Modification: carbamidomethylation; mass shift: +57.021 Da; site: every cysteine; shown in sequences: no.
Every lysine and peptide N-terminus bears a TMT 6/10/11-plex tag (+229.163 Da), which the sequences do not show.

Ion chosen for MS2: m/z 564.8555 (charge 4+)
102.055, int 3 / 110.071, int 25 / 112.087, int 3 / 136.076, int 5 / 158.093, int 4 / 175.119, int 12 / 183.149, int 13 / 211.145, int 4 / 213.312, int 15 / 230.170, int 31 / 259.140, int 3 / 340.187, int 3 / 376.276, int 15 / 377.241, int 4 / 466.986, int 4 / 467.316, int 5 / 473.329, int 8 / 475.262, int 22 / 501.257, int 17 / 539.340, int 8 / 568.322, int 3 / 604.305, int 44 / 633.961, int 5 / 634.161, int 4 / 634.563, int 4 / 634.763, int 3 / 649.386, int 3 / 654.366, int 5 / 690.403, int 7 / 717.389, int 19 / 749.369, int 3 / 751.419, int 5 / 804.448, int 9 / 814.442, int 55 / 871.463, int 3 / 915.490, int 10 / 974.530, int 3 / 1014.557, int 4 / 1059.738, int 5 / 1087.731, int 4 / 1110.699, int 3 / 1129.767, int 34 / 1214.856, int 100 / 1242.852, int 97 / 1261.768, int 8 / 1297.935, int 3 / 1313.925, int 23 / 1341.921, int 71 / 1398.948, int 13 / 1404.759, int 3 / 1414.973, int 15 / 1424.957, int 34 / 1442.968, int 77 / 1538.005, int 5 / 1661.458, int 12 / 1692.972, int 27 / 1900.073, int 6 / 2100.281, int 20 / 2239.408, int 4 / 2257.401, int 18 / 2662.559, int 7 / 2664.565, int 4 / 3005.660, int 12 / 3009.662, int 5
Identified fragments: 175.119: y1 +R, 475.262: y4 +AQT, 604.305: y5 +E, 717.389: y6 +I, 814.442: y7 +P, 915.490: y8 +T, 1014.557: y9 +V, 1129.767: b4, 1242.852: b5 +I, 1341.921: b6 +V, 1442.968: b7 +T, 158.093: y1-17, 259.140: y2-17, 1424.957: b7-18, 1214.856: a5, 1313.925: a6, 1414.973: a7, 183.149: PI-28 internal, 211.145: PI internal, 340.187: PIE internal, 102.055: Imm-E, 112.087: Imm-R-17, 230.170: tag ion
Top hit: KKQGIVTPIEAQTR
Probability correct: 99%
Competing matches: n/a
Molecular formula: C92[13C]12H181N24[15N]3O27
Monoisotopic mass: 2255.3934 Da
Mass error: -0.2 ppm
Backbone bonds with an ion: 8 of 13
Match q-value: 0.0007
Species: Homo sapiens
Neutral mass: 2255.393 Da

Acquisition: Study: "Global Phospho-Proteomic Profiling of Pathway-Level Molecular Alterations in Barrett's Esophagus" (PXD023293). Sample from Homo sapiens. The sample: material: esophageal biopsy; multiplexed: Barrett's esophagus, paired adjacent normal and non-Barrett's control biopsies. Peptides were generated by digestion with trypsin. For these measurements the instrument was Q Exactive HF-X. Fragment peaks have been charge-reduced to 1+ wherever their charge could be determined.